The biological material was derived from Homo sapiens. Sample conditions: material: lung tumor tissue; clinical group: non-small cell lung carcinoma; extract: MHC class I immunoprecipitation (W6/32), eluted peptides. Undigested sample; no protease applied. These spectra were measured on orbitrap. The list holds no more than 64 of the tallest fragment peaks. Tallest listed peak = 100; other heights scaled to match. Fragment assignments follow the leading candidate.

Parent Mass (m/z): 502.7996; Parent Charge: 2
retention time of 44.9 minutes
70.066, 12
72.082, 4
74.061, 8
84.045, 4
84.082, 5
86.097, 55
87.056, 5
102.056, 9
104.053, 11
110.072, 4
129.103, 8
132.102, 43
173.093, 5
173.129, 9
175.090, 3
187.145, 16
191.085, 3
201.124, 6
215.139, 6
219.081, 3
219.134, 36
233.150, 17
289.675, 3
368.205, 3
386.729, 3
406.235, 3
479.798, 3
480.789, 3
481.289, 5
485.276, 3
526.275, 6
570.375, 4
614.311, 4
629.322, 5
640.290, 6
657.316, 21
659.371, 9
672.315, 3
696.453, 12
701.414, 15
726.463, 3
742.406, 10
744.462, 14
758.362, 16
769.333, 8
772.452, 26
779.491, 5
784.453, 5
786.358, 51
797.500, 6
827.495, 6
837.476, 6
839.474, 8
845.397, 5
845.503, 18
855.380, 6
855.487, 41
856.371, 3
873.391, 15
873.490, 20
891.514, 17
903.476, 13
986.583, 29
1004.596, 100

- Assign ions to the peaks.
  y1 +L = 132.102, y2 +T = 233.150, b2 +TI = 215.139, b5 +RKA = 570.375, b6 +M = 701.414, b7 +A = 772.452, b7 2+ = 386.729, b8-H2O = 855.487, a1 = 74.061, a2 = 187.145, a7 = 744.462, parent = 1004.596, Imm-K-NH3 = 84.082, Imm-L/I = 86.097, Imm-M = 104.053

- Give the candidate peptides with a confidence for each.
  TIRKAMATL, probability 99%